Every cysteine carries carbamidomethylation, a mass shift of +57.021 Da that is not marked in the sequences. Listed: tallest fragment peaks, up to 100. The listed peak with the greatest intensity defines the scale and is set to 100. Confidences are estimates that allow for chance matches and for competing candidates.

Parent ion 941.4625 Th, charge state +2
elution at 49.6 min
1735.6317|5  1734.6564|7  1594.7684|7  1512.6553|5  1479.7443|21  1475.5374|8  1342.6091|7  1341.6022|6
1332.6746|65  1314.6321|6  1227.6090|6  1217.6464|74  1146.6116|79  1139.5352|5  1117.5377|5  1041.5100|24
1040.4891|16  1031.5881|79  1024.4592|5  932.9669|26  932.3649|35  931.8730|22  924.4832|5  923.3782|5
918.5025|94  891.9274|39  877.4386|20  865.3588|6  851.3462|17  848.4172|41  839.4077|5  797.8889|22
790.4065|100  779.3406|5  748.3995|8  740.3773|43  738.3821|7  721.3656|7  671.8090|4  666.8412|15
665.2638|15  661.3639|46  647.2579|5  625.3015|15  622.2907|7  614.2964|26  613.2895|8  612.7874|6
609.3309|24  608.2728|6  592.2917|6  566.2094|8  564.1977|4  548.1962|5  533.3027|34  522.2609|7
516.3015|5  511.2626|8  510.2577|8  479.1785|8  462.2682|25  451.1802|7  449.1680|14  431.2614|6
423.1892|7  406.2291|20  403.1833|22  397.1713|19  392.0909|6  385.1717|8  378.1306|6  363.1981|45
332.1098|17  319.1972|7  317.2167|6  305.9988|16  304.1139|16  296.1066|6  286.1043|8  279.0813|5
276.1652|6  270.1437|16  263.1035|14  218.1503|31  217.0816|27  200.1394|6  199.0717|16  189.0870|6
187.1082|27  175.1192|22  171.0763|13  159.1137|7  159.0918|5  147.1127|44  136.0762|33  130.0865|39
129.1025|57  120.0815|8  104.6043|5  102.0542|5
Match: VSTDFDADLKEQAVSTR
Posterior probability: 0.99
PTMs: none | Formula: C79H128N22O31 | Monoisotopic mass: 1880.9116 Da | Cleavages seen: 16 of 16 | Source protein: Methionine--tRNA ligase (metG, Q181D9) | Location: 378-394 | Taxon: Clostridioides difficile | Neutral mass: 1880.910 Da
Peaks accounted for:
102.05,imm E
120.08,imm F
159.11,a2
171.08,int. ST-H2O
175.12,y1
187.11,b2
189.09,int. ST
199.07,int. TD-H2O
217.08,int. TD
263.10,int. DF
270.14,b3-H2O
276.17,y2
286.10,int. STD-H2O
304.11,int. STD
363.20,y3
378.13,int. DFD
385.17,b4-H2O
403.18,b4
449.17,int. DFDA
451.18,int. STDF
462.27,y4
479.18,int. TDFD
516.30,y9++
533.30,y5
609.33,y11++
661.36,y6
666.84,y12++
740.38,y13++
790.41,y7
797.89,y14++
839.41,y15-H2O++
848.42,y15++
851.35,b8
891.93,y16++
918.50,y8
1031.59,y9
1146.61,y10
1217.65,y11
1332.67,y12
1479.74,y13
1594.77,y14

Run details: This one is from Clostridioides difficile 630. Sample details: strain: 630; material: spores; extract: total spore proteins, urea 8 M. Cleavage enzyme: trypsin. Recorded with HCD fragmentation (instrument: Q Exactive HF).